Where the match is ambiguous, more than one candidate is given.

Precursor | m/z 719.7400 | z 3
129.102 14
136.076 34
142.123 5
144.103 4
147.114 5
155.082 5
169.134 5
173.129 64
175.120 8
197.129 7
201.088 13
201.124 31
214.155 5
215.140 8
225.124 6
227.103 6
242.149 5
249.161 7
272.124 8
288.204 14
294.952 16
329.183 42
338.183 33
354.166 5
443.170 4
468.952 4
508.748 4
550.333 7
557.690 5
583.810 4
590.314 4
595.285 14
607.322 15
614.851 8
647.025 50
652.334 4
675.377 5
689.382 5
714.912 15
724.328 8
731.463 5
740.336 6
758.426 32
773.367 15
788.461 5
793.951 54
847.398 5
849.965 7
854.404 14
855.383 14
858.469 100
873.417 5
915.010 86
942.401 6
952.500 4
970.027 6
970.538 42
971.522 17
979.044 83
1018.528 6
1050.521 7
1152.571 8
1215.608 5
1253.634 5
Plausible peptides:
* TVQIEASTVEIEERGVKLR [confident]
Mods: none; Calculated mass: 2156.1801 Da; Precursor error: +8.4 ppm; Explained intensity: 59%; Backbone bonds with an ion: 10 of 18; Taxon: Homo sapiens
Labelled peaks: 173.129 a2, 175.120 y1, 201.088 internal EA, 201.124 b2, 214.155 internal QI-CO, 242.149 internal QI, 288.204 y2, 329.183 b3, 550.333 y9^2, 614.851 y10^2, 714.912 y12^2, 758.426 y13^2, 793.951 y14^2, 849.965 y15-NH3^2, 858.469 y15^2, 915.010 y16^2, 970.027 y17-H2O^2, 970.538 y17-NH3^2, 979.044 y17^2

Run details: Species: Homo sapiens. Enzyme used for proteolysis: trypsin. How were the ions fragmented? By HCD.